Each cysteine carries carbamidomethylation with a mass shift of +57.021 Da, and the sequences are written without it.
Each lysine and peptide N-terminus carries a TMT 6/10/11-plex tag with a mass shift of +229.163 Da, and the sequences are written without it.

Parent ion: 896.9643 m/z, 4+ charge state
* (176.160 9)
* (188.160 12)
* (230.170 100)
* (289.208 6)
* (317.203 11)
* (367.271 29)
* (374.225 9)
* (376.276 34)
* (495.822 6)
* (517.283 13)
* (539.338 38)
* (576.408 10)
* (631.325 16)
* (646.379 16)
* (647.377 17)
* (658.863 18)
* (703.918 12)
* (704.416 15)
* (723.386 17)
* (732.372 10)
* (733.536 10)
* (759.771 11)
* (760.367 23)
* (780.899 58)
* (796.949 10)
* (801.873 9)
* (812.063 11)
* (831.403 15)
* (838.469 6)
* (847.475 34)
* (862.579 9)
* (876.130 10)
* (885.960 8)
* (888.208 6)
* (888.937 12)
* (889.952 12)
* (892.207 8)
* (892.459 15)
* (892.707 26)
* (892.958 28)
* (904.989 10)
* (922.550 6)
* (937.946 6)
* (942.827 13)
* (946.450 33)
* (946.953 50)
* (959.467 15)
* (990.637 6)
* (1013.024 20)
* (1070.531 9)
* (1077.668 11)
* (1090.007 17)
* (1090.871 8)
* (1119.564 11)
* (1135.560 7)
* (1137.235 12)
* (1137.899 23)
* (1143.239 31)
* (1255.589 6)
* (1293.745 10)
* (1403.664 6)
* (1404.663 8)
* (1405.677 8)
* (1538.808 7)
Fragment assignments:
230.170,whole tag
289.208,a1
317.203,b1
367.271,y2++
374.225,b2
376.276,y1
495.822,y4++
517.283,b3
539.338,y5++
631.325,b4
647.377,y7++
658.863,b8++
703.918,y8++
704.416,y8++ iso1
723.386,b9++
732.372,a5
733.536,y2
760.367,b5
780.899,b10++
796.949,y10++
831.403,b6
838.469,y11-H2O++
847.475,y11++
862.579,y3
876.130,y17+++
888.937,b12++
892.459,precursor-H2O++++
892.707,precursor-NH3++++
892.958,precursor-NH3++++ iso1
904.989,y12++
937.946,b13-NH3++
946.450,b13++
946.953,b13++ iso1
959.467,b7
990.637,y4
1013.024,y14++
1070.531,y15++
1077.668,y5
1090.007,b16++
1293.745,y7
Ranked matches:
* SGE(me)NEAQKEDSEDTGELSESQEKK 90%
Modified residues: methylation on E3
Formula: C137[13C]16H250N34[15N]4O59
Monoisotopic mass: 3583.8148 Da
Error: +3.7 ppm
Explained intensity: 76%
Source protein: SH3 domain-binding glutamic acid-rich protein (Sh3bgr, Q9WUZ7)
Organism: Mus musculus
Order not shown by the fragments: S11-E12, G15-E16, S18-E19

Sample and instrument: The sample derives from Mus musculus. Conditions of this sample: strain: C57BL/6 background; material: tibialis anterior muscle; health: mixed: healthy and Duchenne muscular dystrophy models; time: 16 weeks of age; multiplexed genotypes: wild type, mdx, mdx52 (3 mice each); fraction: IEF fraction 33. Peptides were produced with trypsin as the protease. Tandem mass spectra were obtained on Q Exactive by means of HCD fragmentation.